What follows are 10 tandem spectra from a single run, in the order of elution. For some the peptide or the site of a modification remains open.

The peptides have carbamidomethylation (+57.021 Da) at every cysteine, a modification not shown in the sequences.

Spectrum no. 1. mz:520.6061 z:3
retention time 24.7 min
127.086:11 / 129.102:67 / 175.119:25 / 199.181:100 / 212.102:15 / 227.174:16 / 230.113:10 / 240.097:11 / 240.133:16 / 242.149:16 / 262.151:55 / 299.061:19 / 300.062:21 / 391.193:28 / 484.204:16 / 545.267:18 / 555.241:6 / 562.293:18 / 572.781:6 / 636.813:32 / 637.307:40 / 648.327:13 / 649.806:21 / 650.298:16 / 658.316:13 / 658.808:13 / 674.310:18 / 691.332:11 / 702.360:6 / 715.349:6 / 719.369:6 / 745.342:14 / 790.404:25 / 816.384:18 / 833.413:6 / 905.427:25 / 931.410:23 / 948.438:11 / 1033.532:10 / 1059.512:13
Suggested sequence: LLQEKDAAEK(+43.01)ESR
Probability correct: 0.75
Lower-ranked matches: (+43.01)-LLQEKDAAEKESR (prob. 0.10)
Too few site-determining ions to place the modification firmly.
Annotation, taking the likeliest candidate:
127.086:11 unassigned / 129.102:67 unassigned / 175.119:25 y1 / 199.181:100 a2 / 212.102:15 unassigned / 227.174:16 b2 / 230.113:10 unassigned / 240.097:11 unassigned / 240.133:16 unassigned / 242.149:16 int. LQ / 262.151:55 y2 / 299.061:19 unassigned / 300.062:21 unassigned / 391.193:28 y3 / 484.204:16 unassigned / 545.267:18 y4-NH3 / 555.241:6 unassigned / 562.293:18 y4 / 572.781:6 unassigned / 636.813:32 unassigned / 637.307:40 unassigned / 648.327:13 unassigned / 649.806:21 unassigned / 650.298:16 unassigned / 658.316:13 y11-H2O++ / 658.808:13 y11-NH3++ / 674.310:18 y5-NH3 / 691.332:11 y5 / 702.360:6 unassigned / 715.349:6 y12-NH3++ / 719.369:6 unassigned / 745.342:14 y6-NH3 / 790.404:25 unassigned / 816.384:18 y7-NH3 / 833.413:6 y7 / 905.427:25 unassigned / 931.410:23 y8-NH3 / 948.438:11 y8 / 1033.532:10 unassigned / 1059.512:13 y9-NH3

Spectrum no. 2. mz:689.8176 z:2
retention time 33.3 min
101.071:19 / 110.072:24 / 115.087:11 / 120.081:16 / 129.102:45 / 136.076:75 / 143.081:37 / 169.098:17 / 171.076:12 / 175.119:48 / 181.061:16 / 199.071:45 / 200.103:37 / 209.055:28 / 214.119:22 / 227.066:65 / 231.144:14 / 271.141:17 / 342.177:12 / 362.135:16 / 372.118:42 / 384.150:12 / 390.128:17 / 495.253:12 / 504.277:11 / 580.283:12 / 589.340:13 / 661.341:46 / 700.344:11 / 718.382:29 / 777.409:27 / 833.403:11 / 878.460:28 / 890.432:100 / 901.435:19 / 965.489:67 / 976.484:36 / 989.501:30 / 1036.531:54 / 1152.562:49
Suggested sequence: Q(+0.98)SADPAIDQYNR
Probability correct: 0.40
Lower-ranked matches: QSADPAIDQYNR with an M+1 precursor (prob. 0.10)
The 1 Da shift has two readings: isotope or deamidation.
Annotation, taking the likeliest candidate:
101.071:19 imm(Q) / 110.072:24 unassigned / 115.087:11 unassigned / 120.081:16 unassigned / 129.102:45 unassigned / 136.076:75 imm(Y) / 143.081:37 unassigned / 169.098:17 unassigned / 171.076:12 unassigned / 175.119:48 y1 / 181.061:16 unassigned / 199.071:45 b2-H2O / 200.103:37 unassigned / 209.055:28 unassigned / 214.119:22 unassigned / 227.066:65 unassigned / 231.144:14 unassigned / 271.141:17 unassigned / 342.177:12 unassigned / 362.135:16 unassigned / 372.118:42 unassigned / 384.150:12 unassigned / 390.128:17 unassigned / 495.253:12 unassigned / 504.277:11 unassigned / 580.283:12 y4 / 589.340:13 unassigned / 661.341:46 unassigned / 700.344:11 unassigned / 718.382:29 unassigned / 777.409:27 unassigned / 833.403:11 unassigned / 878.460:28 unassigned / 890.432:100 unassigned / 901.435:19 unassigned / 965.489:67 unassigned / 976.484:36 y8 / 989.501:30 unassigned / 1036.531:54 unassigned / 1152.562:49 unassigned

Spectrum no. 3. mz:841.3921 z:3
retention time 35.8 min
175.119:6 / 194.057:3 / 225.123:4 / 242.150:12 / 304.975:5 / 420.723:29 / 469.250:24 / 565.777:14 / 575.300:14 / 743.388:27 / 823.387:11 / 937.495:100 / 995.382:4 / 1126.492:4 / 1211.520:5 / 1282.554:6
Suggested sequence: LQQMAGHSDDAGASSQPPPAPMATR with an M+1 precursor
Probability correct: 0.90
Modifications: none; Backbone bonds with an ion: 8 of 24; Protein's organism: Dreissena polymorpha
Annotation:
175.119:6 y1 / 194.057:3 unassigned / 225.123:4 b2-NH3 / 242.150:12 b2 / 304.975:5 unassigned / 420.723:29 y8++ / 469.250:24 y9++ / 565.777:14 unassigned / 575.300:14 y5 / 743.388:27 y7 / 823.387:11 unassigned / 937.495:100 y9 / 995.382:4 unassigned / 1126.492:4 unassigned / 1211.520:5 b12 / 1282.554:6 b13

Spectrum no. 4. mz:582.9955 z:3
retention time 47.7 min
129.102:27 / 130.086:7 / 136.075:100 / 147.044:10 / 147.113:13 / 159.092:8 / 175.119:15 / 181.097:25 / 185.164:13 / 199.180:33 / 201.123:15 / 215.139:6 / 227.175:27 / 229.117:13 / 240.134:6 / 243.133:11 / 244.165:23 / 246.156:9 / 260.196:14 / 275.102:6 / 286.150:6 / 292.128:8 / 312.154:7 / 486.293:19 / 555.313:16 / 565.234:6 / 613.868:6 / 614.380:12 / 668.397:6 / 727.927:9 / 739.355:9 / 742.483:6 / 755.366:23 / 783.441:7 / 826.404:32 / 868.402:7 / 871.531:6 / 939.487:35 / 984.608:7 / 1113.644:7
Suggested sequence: YQDILELEKKPEIK with an M+1 precursor
Probability correct: 0.99
Modifications: none; Backbone bonds with an ion: 10 of 13; Protein's organism: Dreissena polymorpha
Annotation:
129.102:27 y1-H2O / 130.086:7 y1-NH3 / 136.075:100 imm(Y) / 147.044:10 unassigned / 147.113:13 y1 / 159.092:8 unassigned / 175.119:15 unassigned / 181.097:25 unassigned / 185.164:13 unassigned / 199.180:33 unassigned / 201.123:15 unassigned / 215.139:6 unassigned / 227.175:27 unassigned / 229.117:13 unassigned / 240.134:6 unassigned / 243.133:11 unassigned / 244.165:23 unassigned / 246.156:9 unassigned / 260.196:14 y2 / 275.102:6 b2-NH3 / 286.150:6 unassigned / 292.128:8 b2 / 312.154:7 unassigned / 486.293:19 y4 / 555.313:16 unassigned / 565.234:6 unassigned / 613.868:6 y10++ / 614.380:12 y5 / 668.397:6 unassigned / 727.927:9 y12++ / 739.355:9 unassigned / 742.483:6 y6 / 755.366:23 unassigned / 783.441:7 y13-NH3++ / 826.404:32 unassigned / 868.402:7 unassigned / 871.531:6 y7 / 939.487:35 unassigned / 984.608:7 y8 / 1113.644:7 y9

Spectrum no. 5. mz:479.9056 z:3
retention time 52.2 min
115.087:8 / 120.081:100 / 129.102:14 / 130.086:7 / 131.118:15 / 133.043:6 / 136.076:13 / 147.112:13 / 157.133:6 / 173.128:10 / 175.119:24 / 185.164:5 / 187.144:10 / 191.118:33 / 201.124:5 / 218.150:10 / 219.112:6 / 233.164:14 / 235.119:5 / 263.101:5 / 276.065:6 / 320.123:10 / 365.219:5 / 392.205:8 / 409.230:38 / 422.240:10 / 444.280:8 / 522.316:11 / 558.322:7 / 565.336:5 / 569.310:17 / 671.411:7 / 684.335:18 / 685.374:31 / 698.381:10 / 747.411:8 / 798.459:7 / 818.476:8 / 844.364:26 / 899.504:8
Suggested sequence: AFDGM(+15.99)TLYLPHR with an M+1 precursor
Probability correct: 0.99
Modifications: oxidation on M5; Backbone bonds with an ion: 7 of 11; Protein's organism: Dreissena polymorpha
Annotation:
115.087:8 unassigned / 120.081:100 imm(F) / 129.102:14 unassigned / 130.086:7 unassigned / 131.118:15 unassigned / 133.043:6 unassigned / 136.076:13 imm(Y) / 147.112:13 unassigned / 157.133:6 unassigned / 173.128:10 unassigned / 175.119:24 y1 / 185.164:5 unassigned / 187.144:10 unassigned / 191.118:33 a2 / 201.124:5 unassigned / 218.150:10 unassigned / 219.112:6 b2 / 233.164:14 unassigned / 235.119:5 int. PH / 263.101:5 int. FD / 276.065:6 unassigned / 320.123:10 int. FDG / 365.219:5 unassigned / 392.205:8 y3-NH3 / 409.230:38 y3 / 422.240:10 unassigned / 444.280:8 unassigned / 522.316:11 y4 / 558.322:7 unassigned / 565.336:5 unassigned / 569.310:17 unassigned / 671.411:7 unassigned / 684.335:18 unassigned / 685.374:31 y5 / 698.381:10 unassigned / 747.411:8 unassigned / 798.459:7 y6 / 818.476:8 unassigned / 844.364:26 unassigned / 899.504:8 y7

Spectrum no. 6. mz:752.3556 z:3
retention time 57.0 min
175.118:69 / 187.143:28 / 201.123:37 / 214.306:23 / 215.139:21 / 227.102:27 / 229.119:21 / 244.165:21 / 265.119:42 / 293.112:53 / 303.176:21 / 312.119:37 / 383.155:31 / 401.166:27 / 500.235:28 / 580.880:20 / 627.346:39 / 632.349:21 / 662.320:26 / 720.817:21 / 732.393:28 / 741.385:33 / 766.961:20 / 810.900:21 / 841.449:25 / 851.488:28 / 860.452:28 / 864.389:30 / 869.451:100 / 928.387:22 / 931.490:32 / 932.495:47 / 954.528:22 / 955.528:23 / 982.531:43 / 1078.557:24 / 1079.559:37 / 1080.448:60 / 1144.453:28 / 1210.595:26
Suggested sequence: IRDLENQLQSESDM(+15.99)FEQR with an M+1 precursor
Probability correct: 0.90
Modifications: oxidation on M14; Backbone bonds with an ion: 8 of 17; Protein's organism: Dreissena polymorpha
Annotation:
175.118:69 y1 / 187.143:28 unassigned / 201.123:37 unassigned / 214.306:23 unassigned / 215.139:21 unassigned / 227.102:27 unassigned / 229.119:21 unassigned / 244.165:21 unassigned / 265.119:42 unassigned / 293.112:53 unassigned / 303.176:21 y2 / 312.119:37 unassigned / 383.155:31 unassigned / 401.166:27 unassigned / 500.235:28 unassigned / 580.880:20 unassigned / 627.346:39 b5 / 632.349:21 unassigned / 662.320:26 y5-CH4SO / 720.817:21 unassigned / 732.393:28 unassigned / 741.385:33 b6 / 766.961:20 unassigned / 810.900:21 unassigned / 841.449:25 a7 / 851.488:28 unassigned / 860.452:28 unassigned / 864.389:30 unassigned / 869.451:100 b7 / 928.387:22 y7 / 931.490:32 unassigned / 932.495:47 unassigned / 954.528:22 unassigned / 955.528:23 unassigned / 982.531:43 b8 / 1078.557:24 unassigned / 1079.559:37 unassigned / 1080.448:60 unassigned / 1144.453:28 y9 / 1210.595:26 unassigned

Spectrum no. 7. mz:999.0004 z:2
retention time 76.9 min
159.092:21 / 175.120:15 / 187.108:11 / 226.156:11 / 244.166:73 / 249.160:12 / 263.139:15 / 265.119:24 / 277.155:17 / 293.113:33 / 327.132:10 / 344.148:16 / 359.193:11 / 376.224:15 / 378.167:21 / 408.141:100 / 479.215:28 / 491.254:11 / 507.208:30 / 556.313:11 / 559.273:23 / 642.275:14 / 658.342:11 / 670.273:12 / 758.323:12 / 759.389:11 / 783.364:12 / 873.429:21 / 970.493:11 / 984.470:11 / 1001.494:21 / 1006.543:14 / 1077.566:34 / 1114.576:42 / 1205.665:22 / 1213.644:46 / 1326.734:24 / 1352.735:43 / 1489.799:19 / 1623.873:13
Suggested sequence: LVWNSFDTFQGHLEFR with an M+1 precursor
Probability correct: 0.45
Lower-ranked matches: LYGSHIPRESSKSYTDR with an M+1 precursor (prob. 0.15)
Different peptides fit this precursor.
Annotation, taking the likeliest candidate:
159.092:21 imm(W) / 175.120:15 y1 / 187.108:11 unassigned / 226.156:11 unassigned / 244.166:73 unassigned / 249.160:12 unassigned / 263.139:15 unassigned / 265.119:24 unassigned / 277.155:17 unassigned / 293.113:33 unassigned / 327.132:10 unassigned / 344.148:16 unassigned / 359.193:11 unassigned / 376.224:15 unassigned / 378.167:21 unassigned / 408.141:100 unassigned / 479.215:28 unassigned / 491.254:11 unassigned / 507.208:30 unassigned / 556.313:11 unassigned / 559.273:23 y9-NH3++ / 642.275:14 unassigned / 658.342:11 unassigned / 670.273:12 unassigned / 758.323:12 unassigned / 759.389:11 unassigned / 783.364:12 unassigned / 873.429:21 unassigned / 970.493:11 unassigned / 984.470:11 unassigned / 1001.494:21 unassigned / 1006.543:14 unassigned / 1077.566:34 unassigned / 1114.576:42 unassigned / 1205.665:22 unassigned / 1213.644:46 unassigned / 1326.734:24 unassigned / 1352.735:43 unassigned / 1489.799:19 unassigned / 1623.873:13 unassigned

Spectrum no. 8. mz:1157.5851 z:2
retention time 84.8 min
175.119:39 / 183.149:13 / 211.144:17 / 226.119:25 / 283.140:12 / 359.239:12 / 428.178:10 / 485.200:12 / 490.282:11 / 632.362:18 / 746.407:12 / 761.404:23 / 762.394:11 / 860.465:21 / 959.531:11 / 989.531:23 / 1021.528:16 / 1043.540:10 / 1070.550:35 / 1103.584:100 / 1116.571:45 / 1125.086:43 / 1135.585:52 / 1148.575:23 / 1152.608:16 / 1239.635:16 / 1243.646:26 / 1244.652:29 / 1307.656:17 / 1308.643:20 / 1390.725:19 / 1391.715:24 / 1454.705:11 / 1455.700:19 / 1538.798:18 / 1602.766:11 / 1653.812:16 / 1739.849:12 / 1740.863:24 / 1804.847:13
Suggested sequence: IIGPQSDFFSN(+0.98)M(+15.99)VVEAAMAIR with an M+1 precursor
Probability correct: 0.80
Lower-ranked matches: IIGPQSDFFSNM(+15.99)VVEAAMAIR with an M+2 precursor (prob. 0.10)
The 1 Da shift has two readings: isotope or deamidation.
Protein's organism: Dreissena polymorpha
Annotation, taking the likeliest candidate:
175.119:39 y1 / 183.149:13 unassigned / 211.144:17 unassigned / 226.119:25 unassigned / 283.140:12 int. GPQ / 359.239:12 y3 / 428.178:10 int. PQSD / 485.200:12 unassigned / 490.282:11 y4 / 632.362:18 y6 / 746.407:12 unassigned / 761.404:23 y7 / 762.394:11 unassigned / 860.465:21 y8 / 959.531:11 y9 / 989.531:23 unassigned / 1021.528:16 unassigned / 1043.540:10 unassigned / 1070.550:35 unassigned / 1103.584:100 unassigned / 1116.571:45 unassigned / 1125.086:43 unassigned / 1135.585:52 unassigned / 1148.575:23 parent-NH3++ / 1152.608:16 unassigned / 1239.635:16 unassigned / 1243.646:26 unassigned / 1244.652:29 unassigned / 1307.656:17 unassigned / 1308.643:20 y12 / 1390.725:19 unassigned / 1391.715:24 unassigned / 1454.705:11 unassigned / 1455.700:19 y13 / 1538.798:18 unassigned / 1602.766:11 y14 / 1653.812:16 unassigned / 1739.849:12 unassigned / 1740.863:24 unassigned / 1804.847:13 y16

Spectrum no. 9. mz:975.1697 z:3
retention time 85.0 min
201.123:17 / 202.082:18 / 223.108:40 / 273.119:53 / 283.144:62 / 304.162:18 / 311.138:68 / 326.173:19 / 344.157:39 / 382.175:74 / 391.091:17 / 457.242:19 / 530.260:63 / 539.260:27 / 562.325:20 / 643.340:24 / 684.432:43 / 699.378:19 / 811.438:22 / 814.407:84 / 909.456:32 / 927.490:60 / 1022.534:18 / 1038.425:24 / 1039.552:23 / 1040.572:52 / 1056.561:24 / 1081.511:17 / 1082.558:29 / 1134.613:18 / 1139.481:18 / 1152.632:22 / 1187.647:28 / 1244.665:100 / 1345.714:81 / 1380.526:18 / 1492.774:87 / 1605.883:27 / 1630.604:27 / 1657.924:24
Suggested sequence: YFALCGVGGVVSCGLTHTLM(+15.99)VPLDLVK with an M+1 precursor
Probability correct: 0.60
Annotation:
201.123:17 unassigned / 202.082:18 unassigned / 223.108:40 unassigned / 273.119:53 unassigned / 283.144:62 a2 / 304.162:18 unassigned / 311.138:68 b2 / 326.173:19 unassigned / 344.157:39 unassigned / 382.175:74 b3 / 391.091:17 unassigned / 457.242:19 unassigned / 530.260:63 unassigned / 539.260:27 unassigned / 562.325:20 unassigned / 643.340:24 unassigned / 684.432:43 y6 / 699.378:19 unassigned / 811.438:22 unassigned / 814.407:84 unassigned / 909.456:32 unassigned / 927.490:60 unassigned / 1022.534:18 unassigned / 1038.425:24 unassigned / 1039.552:23 unassigned / 1040.572:52 unassigned / 1056.561:24 y20++ / 1081.511:17 unassigned / 1082.558:29 unassigned / 1134.613:18 y22++ / 1139.481:18 unassigned / 1152.632:22 unassigned / 1187.647:28 unassigned / 1244.665:100 unassigned / 1345.714:81 unassigned / 1380.526:18 unassigned / 1492.774:87 unassigned / 1605.883:27 unassigned / 1630.604:27 unassigned / 1657.924:24 unassigned

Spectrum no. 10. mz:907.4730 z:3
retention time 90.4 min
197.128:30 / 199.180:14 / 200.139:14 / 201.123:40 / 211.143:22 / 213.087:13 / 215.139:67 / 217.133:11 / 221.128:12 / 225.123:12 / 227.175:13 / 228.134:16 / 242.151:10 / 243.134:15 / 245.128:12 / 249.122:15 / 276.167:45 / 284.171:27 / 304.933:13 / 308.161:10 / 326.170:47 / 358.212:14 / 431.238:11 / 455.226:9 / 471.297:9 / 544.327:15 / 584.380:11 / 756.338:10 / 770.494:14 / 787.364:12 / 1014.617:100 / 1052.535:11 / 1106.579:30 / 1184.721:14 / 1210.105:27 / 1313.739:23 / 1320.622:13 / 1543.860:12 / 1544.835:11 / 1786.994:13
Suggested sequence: EITFENAEELTEEGLPFLILFHK with an M+1 precursor
Probability correct: 0.90
Modifications: none; Backbone bonds with an ion: 9 of 22
Annotation:
197.128:30 unassigned / 199.180:14 int. LI-CO / 200.139:14 unassigned / 201.123:40 unassigned / 211.143:22 int. LP / 213.087:13 unassigned / 215.139:67 a2 / 217.133:11 int. PF-CO / 221.128:12 int. TF-CO / 225.123:12 b2-H2O / 227.175:13 int. LI / 228.134:16 unassigned / 242.151:10 unassigned / 243.134:15 b2 / 245.128:12 int. PF / 249.122:15 int. TF / 276.167:45 unassigned / 284.171:27 y2 / 304.933:13 unassigned / 308.161:10 unassigned / 326.170:47 b3-H2O / 358.212:14 int. LPF / 431.238:11 y3 / 455.226:9 unassigned / 471.297:9 int. LPFL / 544.327:15 y4 / 584.380:11 int. PFLIL / 756.338:10 unassigned / 770.494:14 y6 / 787.364:12 b7-H2O / 1014.617:100 y8 / 1052.535:11 unassigned / 1106.579:30 y19-NH3++ / 1184.721:14 y10 / 1210.105:27 unassigned / 1313.739:23 y11 / 1320.622:13 unassigned / 1543.860:12 y13 / 1544.835:11 unassigned / 1786.994:13 unassigned

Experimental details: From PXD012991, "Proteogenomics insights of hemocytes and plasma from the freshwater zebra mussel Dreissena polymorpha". Species sampled: Dreissena polymorpha. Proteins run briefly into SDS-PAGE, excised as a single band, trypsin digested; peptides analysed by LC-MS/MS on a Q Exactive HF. Digestion: trypsin.